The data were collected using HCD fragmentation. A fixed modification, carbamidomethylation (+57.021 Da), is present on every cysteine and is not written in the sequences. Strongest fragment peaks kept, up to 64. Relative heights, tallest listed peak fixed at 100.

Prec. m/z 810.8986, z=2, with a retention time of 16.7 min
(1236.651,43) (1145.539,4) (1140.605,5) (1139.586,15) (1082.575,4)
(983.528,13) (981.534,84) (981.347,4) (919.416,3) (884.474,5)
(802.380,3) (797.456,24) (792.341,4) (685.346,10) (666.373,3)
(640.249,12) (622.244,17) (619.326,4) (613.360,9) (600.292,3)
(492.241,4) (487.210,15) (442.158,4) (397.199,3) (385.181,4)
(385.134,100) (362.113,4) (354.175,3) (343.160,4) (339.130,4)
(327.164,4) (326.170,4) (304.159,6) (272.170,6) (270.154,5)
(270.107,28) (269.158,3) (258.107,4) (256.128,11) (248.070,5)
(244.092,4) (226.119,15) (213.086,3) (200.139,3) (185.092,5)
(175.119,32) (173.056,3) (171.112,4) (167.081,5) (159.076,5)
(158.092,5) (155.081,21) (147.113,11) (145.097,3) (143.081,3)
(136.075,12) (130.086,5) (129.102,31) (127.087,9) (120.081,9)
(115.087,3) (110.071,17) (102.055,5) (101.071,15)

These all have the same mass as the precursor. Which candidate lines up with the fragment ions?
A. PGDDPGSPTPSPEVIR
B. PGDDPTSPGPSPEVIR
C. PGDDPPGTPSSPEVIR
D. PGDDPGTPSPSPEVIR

It's D: PGDDPGTPSPSPEVIR.

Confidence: 99%
Matched peaks: 175.119 = y1; 613.360 = y5; 797.456 = y7; 884.474 = y8; 981.534 = y9; 1082.575 = y10; 1139.586 = y11; 1236.651 = y12; 155.081 = b2; 270.107 = b3; 385.134 = b4; 640.249 = b7; 158.092 = y1-NH3; 622.244 = b7-H2O; 127.087 = a2; 802.380 = p-NH3++; 159.076 = int GT; 167.081 = int PS-H2O; 173.056 = int GD; 185.092 = int PS; 213.086 = int DP; 256.128 = int PGT; 326.170 = int PEV; 343.160 = int GTPS; 102.055 = immonium E